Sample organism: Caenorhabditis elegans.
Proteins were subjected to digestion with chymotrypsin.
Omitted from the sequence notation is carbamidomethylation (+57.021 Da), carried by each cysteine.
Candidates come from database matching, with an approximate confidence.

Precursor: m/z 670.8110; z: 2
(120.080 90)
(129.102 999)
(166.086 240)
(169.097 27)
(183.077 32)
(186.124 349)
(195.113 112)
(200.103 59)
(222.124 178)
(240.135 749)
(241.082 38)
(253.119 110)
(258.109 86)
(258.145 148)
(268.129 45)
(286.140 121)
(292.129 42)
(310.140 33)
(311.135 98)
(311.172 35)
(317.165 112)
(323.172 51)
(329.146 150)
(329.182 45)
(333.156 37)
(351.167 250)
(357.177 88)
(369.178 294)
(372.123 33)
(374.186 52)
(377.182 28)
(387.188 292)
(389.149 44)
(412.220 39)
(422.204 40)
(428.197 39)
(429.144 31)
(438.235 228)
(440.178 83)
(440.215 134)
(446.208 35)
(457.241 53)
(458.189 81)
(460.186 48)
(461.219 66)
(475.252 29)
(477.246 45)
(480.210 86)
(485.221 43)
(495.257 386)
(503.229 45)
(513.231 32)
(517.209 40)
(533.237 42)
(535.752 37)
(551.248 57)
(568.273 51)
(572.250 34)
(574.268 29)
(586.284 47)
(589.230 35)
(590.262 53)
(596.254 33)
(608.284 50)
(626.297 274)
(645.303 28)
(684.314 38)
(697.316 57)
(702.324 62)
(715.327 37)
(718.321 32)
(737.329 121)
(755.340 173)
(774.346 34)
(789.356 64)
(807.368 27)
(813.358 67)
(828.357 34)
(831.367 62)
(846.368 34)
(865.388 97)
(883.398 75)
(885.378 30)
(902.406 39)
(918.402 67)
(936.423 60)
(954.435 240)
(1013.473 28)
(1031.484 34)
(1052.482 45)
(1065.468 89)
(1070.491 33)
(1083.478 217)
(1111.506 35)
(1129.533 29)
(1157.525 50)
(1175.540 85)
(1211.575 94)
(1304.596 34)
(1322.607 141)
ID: EKEAQEMGKGSF
Conf.: 99%
Modifications: none | Elemental formula: C56H89N15O21S | Theoretical neutral mass: 1339.6078 Da | Cleavages seen: 11 of 11 | From protein: Elongation factor 1-alpha (eef-1A.1, P53013) | Taxon: Caenorhabditis elegans | Observed mass: 1339.607 Da
Ion assignments:
b2-H2O 240.135
y5 495.257
int. GK 186.124
b3-H2O 369.178
b3 387.188
y6 626.297
y1 166.086
y9 954.435
y4 438.235
y10 1083.478
y7 755.340
int. EAQ 329.146
b2 258.145
b4-H2O 440.215
y7-H2O 737.329
int. MGK 317.165
y2 253.119
int. EAQ-H2O 311.135
y8-H2O 865.388
y11 1211.575
imm F 120.080
y10-H2O 1065.468
int. QE 258.109
b11 1175.540
int. EAQE 458.189
y8 883.398
y9-H2O 936.423
int. AQ 200.103
b6-H2O 697.316
int. KEAQ 457.241
int. MGKG 374.186
b5-H2O 568.273
b11-H2O 1157.525
y6-H2O 608.284
int. AQEM 460.186
b5 586.284
int. KEA 329.182
y5-H2O 477.246
int. QEM 389.149
y3-H2O 292.129
y10-H2O(2+) 533.237
b6 715.327
b10-H2O(2+) 535.752
int. EMGK 446.208
int. KEA-H2O 311.172
b7 846.368
b9 1031.484
b7-H2O 828.357
y3 310.140
b10-H2O 1070.491
b8-H2O 885.378
b9-H2O 1013.473